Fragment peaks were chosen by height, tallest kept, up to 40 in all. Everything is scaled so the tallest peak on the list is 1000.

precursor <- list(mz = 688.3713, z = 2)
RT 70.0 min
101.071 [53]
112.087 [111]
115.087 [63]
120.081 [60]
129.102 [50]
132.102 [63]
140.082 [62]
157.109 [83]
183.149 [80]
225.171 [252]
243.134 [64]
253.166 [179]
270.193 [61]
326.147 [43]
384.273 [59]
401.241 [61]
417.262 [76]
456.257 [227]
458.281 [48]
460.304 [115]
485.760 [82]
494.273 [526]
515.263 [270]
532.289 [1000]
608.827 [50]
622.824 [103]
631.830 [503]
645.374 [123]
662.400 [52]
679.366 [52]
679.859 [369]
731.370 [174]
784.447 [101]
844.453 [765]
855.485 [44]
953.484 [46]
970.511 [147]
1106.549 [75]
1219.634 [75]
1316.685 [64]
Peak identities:
| m/z | ion |
|---|---|
| 132.10 | y1 |
| 731.37 | y6 |
| 844.45 | y7 |
| 1106.55 | y9 |
| 1219.63 | y10 |
| 270.19 | b2 |
| 417.26 | b3 |
| 532.29 | b4 |
| 645.37 | b5 |
| 401.24 | b6²⁺ |
| 494.27 | b8²⁺ |
| 622.82 | b10²⁺ |
| 243.13 | y2-H2O |
| 253.17 | b2-NH3 |
| 515.26 | b4-NH3 |
| 784.45 | b6-NH3 |
| 855.49 | b7-NH3 |
| 970.51 | b8-NH3 |
| 485.76 | b8-NH3²⁺ |
| 679.37 | parent-H2O²⁺ |
| 679.86 | parent-NH3²⁺ |
| 456.26 | internal DLRA |
| 101.07 | Q immonium |
| 112.09 | R-NH3 immonium |
| 120.08 | F immonium |
Top candidate: RLFDLRADQEL (prob. 99%)
Mods: none | Molecular formula: C60H98N18O19 | Precursor mass error: +1.8 ppm | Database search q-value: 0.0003 | Neutral mass: 1374.728 Da

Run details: Origin (species): Homo sapiens. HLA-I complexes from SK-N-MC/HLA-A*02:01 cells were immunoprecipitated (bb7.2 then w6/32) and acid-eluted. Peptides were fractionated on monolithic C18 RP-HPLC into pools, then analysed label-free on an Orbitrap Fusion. Experimental condition: run type: fraction series; strain: SK-N-MC expressing HLA-A*02:01; material: cells; health: Ewing sarcoma; treatment: interferon gamma; dose: 100 IU/mL; time: 24 h; extract: HLA class I peptides (bb7.2 immunoprecipitation); fraction: 4. Was there a digestion step? No, the peptides were measured without protease treatment. Which instrument and fragmentation? Orbitrap Fusion and HCD.